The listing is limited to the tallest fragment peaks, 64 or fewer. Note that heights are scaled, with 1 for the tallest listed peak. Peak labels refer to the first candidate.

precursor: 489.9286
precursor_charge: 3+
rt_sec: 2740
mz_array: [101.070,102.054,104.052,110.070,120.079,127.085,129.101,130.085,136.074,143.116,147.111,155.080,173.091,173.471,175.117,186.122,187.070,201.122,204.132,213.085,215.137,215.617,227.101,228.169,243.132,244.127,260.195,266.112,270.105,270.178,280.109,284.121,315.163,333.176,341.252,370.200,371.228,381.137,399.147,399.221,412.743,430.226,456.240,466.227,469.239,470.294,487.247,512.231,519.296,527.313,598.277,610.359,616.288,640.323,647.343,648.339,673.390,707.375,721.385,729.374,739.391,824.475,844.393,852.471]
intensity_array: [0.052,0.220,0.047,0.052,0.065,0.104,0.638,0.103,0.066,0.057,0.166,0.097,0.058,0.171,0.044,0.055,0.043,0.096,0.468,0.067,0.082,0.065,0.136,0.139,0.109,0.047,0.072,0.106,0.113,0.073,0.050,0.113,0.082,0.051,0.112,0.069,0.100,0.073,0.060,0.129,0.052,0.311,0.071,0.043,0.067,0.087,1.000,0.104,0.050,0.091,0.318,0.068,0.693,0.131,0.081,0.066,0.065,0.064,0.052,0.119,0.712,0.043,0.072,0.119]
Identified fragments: 147.111 y1 +K | 204.132 y2 +G | 333.176 y3 +E | 430.226 y4 +P | 215.617 y4^2 | 487.247 y5 +G | 244.127 y5^2 | 616.288 y6 +E | 729.374 y7 +I | 844.393 y8 +D | 228.169 b2 +VK | 341.252 b3 +I | 470.294 b4 +E | 527.313 b5 +G | 739.391 b7 +PD | 370.200 b7^2 | 852.471 b8 +I | 129.101 y1-H2O | 130.085 y1-NH3 | 186.122 y2-H2O | 315.163 y3-H2O | 469.239 y5-H2O | 598.277 y6-H2O | 721.385 b7-H2O | 824.475 a8 | 127.085 internal GP-CO | 155.080 internal GP | 187.070 internal EG | 213.085 internal PD | 215.137 internal IE-CO | 227.101 internal PE | 243.132 internal IE | 266.112 internal EGP-H2O | 270.105 internal GPD | 284.121 internal EGP | 371.228 internal KIE | 399.147 internal EGPD | 512.231 internal PDIEG | 102.054 E immonium
Proposed peptide: VKIEGPDIEGPEGK, 99%
Formula: C64H106N16O23
Monoisotopic mass: 1466.7617 Da
Bond coverage: 12 of 13
Measured neutral mass: 1466.764 Da
Order not fixed by the main ion series: V1-K2

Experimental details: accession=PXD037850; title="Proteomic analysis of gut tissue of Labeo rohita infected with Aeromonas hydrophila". The specimen is from Labeo rohita. Conditions of this sample: material: intestine tissue; treatment: vehicle (PBS injection); time: 48 hours post infection. Enzymatic digestion was performed using trypsin. Instrument = Orbitrap Fusion; fragmentation = HCD.